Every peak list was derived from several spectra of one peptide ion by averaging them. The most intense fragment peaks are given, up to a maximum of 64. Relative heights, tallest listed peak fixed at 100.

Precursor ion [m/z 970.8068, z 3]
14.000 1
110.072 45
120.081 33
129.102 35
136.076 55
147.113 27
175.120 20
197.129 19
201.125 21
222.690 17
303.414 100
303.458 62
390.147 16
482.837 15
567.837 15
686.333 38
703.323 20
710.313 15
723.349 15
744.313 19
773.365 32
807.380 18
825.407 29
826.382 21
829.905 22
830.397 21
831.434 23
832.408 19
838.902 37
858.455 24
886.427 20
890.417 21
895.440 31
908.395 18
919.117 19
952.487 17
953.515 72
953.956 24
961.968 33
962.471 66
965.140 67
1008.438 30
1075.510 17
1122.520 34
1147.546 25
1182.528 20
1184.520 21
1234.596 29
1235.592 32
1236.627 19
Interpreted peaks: 175.120 is y1, 744.313 is y6, 1008.438 is y8, 686.333 is y11 2+, 1147.546 is b10, 1234.596 is b11, 838.902 is b15 2+, 895.440 is b16 2+, 829.905 is b15-H2O 2+, 830.397 is b15-NH3 2+, 886.427 is b16-H2O 2+, 1075.510 is b19-NH3 2+, 965.140 is p-NH3 3+, 110.072 is Imm-H, 120.081 is Imm-F, 136.076 is Imm-Y, 1235.592 is b11 isotope
Sequence: LENRSTLFADSFASHLLTYGGEYYR
ID confidence: 0.90
Calculated monoisotopic mass: 2909.3984 Da
Order taken from the database: L1-D10, F12-S14, T18-Y19, G20-Y24

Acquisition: Origin (species): Escherichia coli. Fragmentation mode: HCD.